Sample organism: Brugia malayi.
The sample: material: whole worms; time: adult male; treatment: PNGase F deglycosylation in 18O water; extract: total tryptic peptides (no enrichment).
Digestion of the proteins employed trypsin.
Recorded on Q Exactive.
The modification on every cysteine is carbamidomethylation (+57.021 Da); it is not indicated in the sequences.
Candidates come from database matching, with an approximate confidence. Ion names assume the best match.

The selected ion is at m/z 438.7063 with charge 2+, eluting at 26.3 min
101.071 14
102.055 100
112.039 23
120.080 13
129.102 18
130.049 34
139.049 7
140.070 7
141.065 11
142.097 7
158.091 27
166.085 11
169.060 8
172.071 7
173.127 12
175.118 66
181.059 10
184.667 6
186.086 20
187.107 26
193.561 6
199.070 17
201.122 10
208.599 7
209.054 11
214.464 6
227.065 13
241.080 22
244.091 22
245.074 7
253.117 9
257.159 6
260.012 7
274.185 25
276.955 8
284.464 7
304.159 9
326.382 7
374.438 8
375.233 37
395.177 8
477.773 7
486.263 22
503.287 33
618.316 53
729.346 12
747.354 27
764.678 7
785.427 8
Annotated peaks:
101.07: imm Q
102.06: a1
130.05: b1
158.09: y1-17
173.13: int TV-28
175.12: y1
201.12: int TV
227.07: int ED-18
241.08: b2-18
244.09: int DQ
245.07: int ED
257.16: y2-17
274.19: y2
375.23: y3
486.26: y4-17
503.29: y4
618.32: y5
729.35: y6-18
747.35: y6
Interpretation: [+42.0106]-SEDQTVR
Estimated confidence: high
Elemental formula: C34H57N11O16
Theoretical neutral mass: 875.3985 Da
Precursor error: -0.5 ppm
Share of listed intensity explained: 64%
Bond coverage: 6 of 6
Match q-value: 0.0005
From protein: Large ribosomal subunit protein eL33 (bma-rpl-33.2, A0A0J9XS33)
Species: Brugia malayi
Measured neutral mass: 875.398 Da
Residues whose order the peaks leave open: none